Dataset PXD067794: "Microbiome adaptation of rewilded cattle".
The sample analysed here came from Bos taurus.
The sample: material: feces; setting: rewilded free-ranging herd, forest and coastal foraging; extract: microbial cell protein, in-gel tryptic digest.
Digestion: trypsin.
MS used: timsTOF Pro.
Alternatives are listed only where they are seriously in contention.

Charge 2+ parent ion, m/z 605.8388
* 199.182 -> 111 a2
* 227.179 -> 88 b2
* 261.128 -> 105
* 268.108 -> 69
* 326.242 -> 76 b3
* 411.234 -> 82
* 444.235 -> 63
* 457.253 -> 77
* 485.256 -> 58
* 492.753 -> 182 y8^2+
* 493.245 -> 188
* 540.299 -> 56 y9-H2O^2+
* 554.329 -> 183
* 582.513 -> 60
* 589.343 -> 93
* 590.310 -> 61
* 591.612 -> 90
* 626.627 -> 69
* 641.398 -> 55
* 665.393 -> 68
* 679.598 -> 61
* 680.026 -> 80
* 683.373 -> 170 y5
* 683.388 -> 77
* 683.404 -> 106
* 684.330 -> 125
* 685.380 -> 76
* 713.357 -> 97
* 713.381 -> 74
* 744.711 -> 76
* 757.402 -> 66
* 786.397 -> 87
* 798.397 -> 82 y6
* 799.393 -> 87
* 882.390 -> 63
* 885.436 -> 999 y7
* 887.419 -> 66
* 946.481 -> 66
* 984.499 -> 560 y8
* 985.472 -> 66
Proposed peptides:
#1 ILVSDTRNHR: 90%
Chemical formula: C50H87N19O16 | Calculated monoisotopic mass: 1209.6578 Da | Error: +4.3 ppm | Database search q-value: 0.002 | Protein's organism: Bos taurus | Measured neutral mass: 1209.663 Da